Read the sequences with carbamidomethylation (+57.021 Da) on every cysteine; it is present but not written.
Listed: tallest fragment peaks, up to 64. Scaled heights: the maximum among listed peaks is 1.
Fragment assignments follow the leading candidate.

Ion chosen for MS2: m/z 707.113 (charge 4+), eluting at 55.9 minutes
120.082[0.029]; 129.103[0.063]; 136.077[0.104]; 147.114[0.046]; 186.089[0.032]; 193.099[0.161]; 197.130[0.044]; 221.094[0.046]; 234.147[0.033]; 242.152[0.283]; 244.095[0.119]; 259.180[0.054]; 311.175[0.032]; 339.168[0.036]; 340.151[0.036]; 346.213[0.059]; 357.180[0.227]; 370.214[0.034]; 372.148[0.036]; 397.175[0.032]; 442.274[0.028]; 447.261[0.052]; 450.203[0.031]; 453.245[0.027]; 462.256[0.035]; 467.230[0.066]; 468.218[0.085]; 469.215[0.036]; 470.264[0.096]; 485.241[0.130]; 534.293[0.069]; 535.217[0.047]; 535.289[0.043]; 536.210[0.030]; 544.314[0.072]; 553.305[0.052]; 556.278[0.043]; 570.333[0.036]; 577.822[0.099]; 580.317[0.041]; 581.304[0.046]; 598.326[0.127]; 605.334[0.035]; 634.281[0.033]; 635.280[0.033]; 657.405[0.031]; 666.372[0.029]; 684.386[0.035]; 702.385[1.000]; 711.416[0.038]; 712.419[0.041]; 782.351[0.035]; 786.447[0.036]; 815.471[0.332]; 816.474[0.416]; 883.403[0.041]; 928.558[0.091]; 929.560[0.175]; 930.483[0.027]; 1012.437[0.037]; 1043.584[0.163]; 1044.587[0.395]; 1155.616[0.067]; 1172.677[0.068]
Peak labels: y1+ +K at 147.11, y2+ +S at 234.15, y4+ +NV at 447.26, y5+ +P at 544.31, y6+ +L at 657.41, y7+ +E at 786.45, y8++ +H at 462.26, y18++ at 930.48, b2+ +GY at 221.09, b13+++ at 469.22, y1-H2O+ at 129.10, y8-H2O++ at 453.25, y13-NH3++ at 702.39, a2+ at 193.10, internal PNV at 311.18, F immonium at 120.08, Y immonium at 136.08
Candidates:
#1 GYGQYFLHSTGHGLGIDVHELPNVSK - 90%
PTMs: none
Elemental formula: C128H189N35O38
Explained intensity: 31%
Bond coverage: 10 of 25
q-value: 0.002
Residues the ladder does not order: G1-Y2, G3-H8, S9-G13, L14-V18, N23-V24
Likely also present: GALQNIIPASTGAAK, 2+, precursor 706.40. Ions: b3+ at 242.15, y4+ at 346.21, b4+ at 370.21, y6+ at 534.29, y7+ at 605.33, y9+ at 815.47, y10+ at 928.56

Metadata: The proteins had been digested by trypsin. These are HCD spectra acquired on Orbitrap Fusion Lumos.